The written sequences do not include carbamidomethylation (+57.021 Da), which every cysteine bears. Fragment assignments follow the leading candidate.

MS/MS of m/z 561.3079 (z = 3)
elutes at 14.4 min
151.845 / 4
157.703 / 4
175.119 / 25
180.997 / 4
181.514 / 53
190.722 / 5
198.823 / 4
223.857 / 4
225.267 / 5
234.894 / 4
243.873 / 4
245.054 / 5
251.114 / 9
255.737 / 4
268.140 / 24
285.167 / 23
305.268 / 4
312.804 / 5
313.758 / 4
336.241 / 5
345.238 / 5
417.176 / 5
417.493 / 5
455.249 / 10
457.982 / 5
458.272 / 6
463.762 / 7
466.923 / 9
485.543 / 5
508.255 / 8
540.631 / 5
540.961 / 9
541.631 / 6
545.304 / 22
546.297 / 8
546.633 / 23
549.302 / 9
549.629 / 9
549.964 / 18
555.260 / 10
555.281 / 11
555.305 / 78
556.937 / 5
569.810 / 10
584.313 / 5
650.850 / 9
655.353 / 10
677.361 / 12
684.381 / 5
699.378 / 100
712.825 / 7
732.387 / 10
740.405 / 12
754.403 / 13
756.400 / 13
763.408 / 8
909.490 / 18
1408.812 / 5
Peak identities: 699.378 (y13++), 555.305 (precursor-H2O+++), 175.119 (y1+), 268.140 (b2-NH3+), 285.167 (b2+), 545.304 (y5+), 909.490 (y8-NH3+), 754.403 (b14++), 756.400 (b7+), 655.353 (b6+), 455.249 (y8-NH3++), 650.850 (y12++), 463.762 (y8++), 584.313 (b5+), 684.381 (y6-NH3+)
Sequences that fit:
  QRPTTATPQRPTTAR (prob. 99%)
Elemental formula: C69H120N26O23
Precursor error: -0.1 ppm
Explained intensity: 51%
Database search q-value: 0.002
Species: Chlamydomonas reinhardtii
Measured neutral mass: 1680.902 Da

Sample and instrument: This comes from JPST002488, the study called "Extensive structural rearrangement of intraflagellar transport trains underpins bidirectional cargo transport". The biological material was derived from Chlamydomonas reinhardtii. The study determines the structure of retrograde intraflagellar transport trains in Chlamydomonas cilia using cryo-electron tomography and in situ cross-linking mass spectrometry. Cilia from a temperature-sensitive dynein-2 mutant, shifted to the restrictive temperature to enrich retrograde trains, were cross-linked with DSSO during deciliation. Size-exclusion fractions of the digest were analysed by LC-MS in two independent preparations. The sample: strain: CC-4422 (dhc1b-3, mt+); genotype: dhc1b-3 temperature-sensitive dynein-2 heavy chain mutant; material: cilia; treatment: 34 °C for 10 hours, in situ DSSO cross-linking; medium: Tris-acetate-phosphate (TAP); extract: DSSO cross-linked peptides, size exclusion chromatography fraction; fraction: SEC B12. Proteolysis: trypsin. Spectra from Orbitrap Eclipse.